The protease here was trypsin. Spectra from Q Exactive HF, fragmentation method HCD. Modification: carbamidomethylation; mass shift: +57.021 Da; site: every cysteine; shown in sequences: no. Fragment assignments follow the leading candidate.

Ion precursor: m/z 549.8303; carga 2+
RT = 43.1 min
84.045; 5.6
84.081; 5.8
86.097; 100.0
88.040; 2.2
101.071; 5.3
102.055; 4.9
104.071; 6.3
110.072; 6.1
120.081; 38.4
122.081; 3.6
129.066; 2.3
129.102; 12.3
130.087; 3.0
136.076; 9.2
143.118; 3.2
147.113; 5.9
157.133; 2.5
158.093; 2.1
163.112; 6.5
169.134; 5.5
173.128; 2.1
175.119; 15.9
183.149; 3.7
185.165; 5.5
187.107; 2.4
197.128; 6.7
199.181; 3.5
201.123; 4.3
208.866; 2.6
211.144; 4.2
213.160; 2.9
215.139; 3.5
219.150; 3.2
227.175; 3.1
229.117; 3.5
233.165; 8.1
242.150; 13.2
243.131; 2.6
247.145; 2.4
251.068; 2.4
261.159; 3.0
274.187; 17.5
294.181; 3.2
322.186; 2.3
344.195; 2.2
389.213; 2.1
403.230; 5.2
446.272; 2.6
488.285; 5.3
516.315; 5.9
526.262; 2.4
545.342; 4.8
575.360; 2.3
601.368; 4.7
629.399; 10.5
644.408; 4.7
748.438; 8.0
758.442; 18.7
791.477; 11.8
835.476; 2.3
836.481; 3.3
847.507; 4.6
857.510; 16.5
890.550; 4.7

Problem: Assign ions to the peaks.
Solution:
y1+ +R 175.119
y3+ +LD 403.230
y4+ +L 516.315
y5+ +L 629.399
y6+ +E 758.442
y7+ +V 857.510
b2+ +GA 129.066
b3+ +I 242.150
y1-NH3+ 158.093
a2+ 101.071
internal-IV-CO 185.165
internal-LL-CO 199.181
internal-VE-CO 201.123
internal-IV 213.160
internal-LL 227.175
internal-VE 229.117
E-H2O immonium 84.045
L/I immonium 86.097
D immonium 88.040
E immonium 102.055

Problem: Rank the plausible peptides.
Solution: GAIVELLLDR (confidence 0.99)

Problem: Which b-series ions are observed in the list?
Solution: b2 and b3.

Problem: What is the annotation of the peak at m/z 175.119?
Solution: The identity of the m/z 175.119 peak is y1+: the last residue (R), charge 1+.

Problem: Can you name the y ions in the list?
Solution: y1, y3, y4, y5, y6 and y7.

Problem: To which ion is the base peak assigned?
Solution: The signal at m/z 86.097 corresponds to L/I immonium, namely the immonium ion of leucine or isoleucine.